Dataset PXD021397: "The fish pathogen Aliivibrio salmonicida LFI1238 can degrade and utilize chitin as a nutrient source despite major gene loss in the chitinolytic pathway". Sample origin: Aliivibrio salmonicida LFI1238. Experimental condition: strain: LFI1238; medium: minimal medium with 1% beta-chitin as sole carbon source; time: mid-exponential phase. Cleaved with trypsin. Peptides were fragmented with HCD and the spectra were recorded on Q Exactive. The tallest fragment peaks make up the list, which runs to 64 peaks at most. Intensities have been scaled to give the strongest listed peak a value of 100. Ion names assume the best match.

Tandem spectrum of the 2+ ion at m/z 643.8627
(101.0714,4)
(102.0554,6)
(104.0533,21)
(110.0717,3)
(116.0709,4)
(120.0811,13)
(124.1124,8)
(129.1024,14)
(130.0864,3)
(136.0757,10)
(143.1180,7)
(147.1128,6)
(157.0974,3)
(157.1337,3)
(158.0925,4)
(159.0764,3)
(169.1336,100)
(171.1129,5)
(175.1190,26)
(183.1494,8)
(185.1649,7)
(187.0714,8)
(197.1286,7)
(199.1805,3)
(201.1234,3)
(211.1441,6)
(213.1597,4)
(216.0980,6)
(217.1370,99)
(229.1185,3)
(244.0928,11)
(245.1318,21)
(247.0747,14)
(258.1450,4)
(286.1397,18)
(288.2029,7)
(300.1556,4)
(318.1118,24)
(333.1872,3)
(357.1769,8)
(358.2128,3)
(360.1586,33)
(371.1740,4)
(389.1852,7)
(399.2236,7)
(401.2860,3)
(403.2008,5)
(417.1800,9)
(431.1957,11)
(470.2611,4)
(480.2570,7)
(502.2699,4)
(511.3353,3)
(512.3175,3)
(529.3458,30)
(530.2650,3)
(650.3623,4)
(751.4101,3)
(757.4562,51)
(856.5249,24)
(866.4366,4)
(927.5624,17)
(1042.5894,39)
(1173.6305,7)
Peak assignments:
175.1190  y1
288.2029  y2
401.2860  y3
529.3458  y4
757.4562  y6
856.5249  y7
927.5624  y8
1042.5894  y9
1173.6305  y10
245.1318  b2
360.1586  b3
431.1957  b4
530.2650  b5
158.0925  y1-NH3
511.3353  y4-H2O
512.3175  y4-NH3
217.1370  a2
403.2008  a4
502.2699  a5
143.1180  int AV-CO
159.0764  int DA-CO
171.1129  int AV
185.1649  int VI-CO
187.0714  int DA
201.1234  int ID-CO
213.1597  int VI
216.0980  int DQ-CO
229.1185  int ID
244.0928  int DQ
247.0747  int MD
286.1397  int DAV
318.1118  int MDA
357.1769  int IDQ
399.2236  int DAVI
417.1800  int MDAV
470.2611  int IDQL
101.0714  imm Q
104.0533  imm M
Putative IDs: {"IMDAVIDQLLR": "almost certain, 99%"}
Calculated monoisotopic mass: 1285.7064 Da
Precursor mass error: +3.4 ppm
Bond coverage: 9 of 10
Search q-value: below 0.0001
Protein: HTH-type transcriptional regulator LuxT (luxT, B6ERN7)
Protein's organism: Aliivibrio salmonicida
Neutral mass: 1285.711 Da
Stretches of unproven order: I6-D7